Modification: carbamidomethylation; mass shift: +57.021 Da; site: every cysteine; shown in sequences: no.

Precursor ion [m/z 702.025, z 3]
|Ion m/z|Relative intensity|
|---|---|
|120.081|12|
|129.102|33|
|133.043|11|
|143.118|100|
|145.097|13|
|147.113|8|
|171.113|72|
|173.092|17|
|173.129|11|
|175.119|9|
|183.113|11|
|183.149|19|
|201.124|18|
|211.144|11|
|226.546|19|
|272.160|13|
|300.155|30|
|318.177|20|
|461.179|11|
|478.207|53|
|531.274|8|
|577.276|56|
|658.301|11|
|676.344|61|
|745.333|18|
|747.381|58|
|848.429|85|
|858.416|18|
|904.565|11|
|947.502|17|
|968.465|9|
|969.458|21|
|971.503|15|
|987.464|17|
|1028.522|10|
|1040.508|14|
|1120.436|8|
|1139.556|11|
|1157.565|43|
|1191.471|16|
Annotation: 129.10 is y_1-H2O | 133.04 is immonium C(cam) | 143.12 is a_2 | 145.10 is internal-TA-CO | 147.11 is y_1 | 171.11 is b_2 | 173.09 is internal-TA | 173.13 is internal-LS-CO | 183.11 is internal-LS-H2O | 201.12 is internal-LS | 272.16 is a_3 | 300.16 is b_3 | 318.18 is y_3 | 461.18 is y_4-NH3 | 478.21 is y_4 | 577.28 is y_5 | 676.34 is y_6 | 747.38 is y_7 | 848.43 is y_8 | 947.50 is y_9 | 971.50 is b_9 | 1028.52 is b_10 | 1139.56 is b_11-H2O | 1157.57 is b_11
Ranking: {"AVELSKDLDGEVTAVVCGNK": 0.98}
Monoisotopic mass: 2103.0518 Da; Explained intensity: 78%; Bonds covered: 12 of 19; Protein: Electron transfer flavoprotein, alpha subunit (Ferpe_1162, H9UCL8); Taxon: Fervidobacterium pennivorans; Order not shown by the fragments: A1-V2, L4-D9, G18-N19

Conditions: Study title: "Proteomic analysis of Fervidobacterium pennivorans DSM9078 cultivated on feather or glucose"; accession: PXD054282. Origin (species): Fervidobacterium pennivorans DSM 9078. Recorded for this sample: strain: DSM 9078; genome: CP003260. Digest: trypsin. Instrument used: Orbitrap Exploris 480.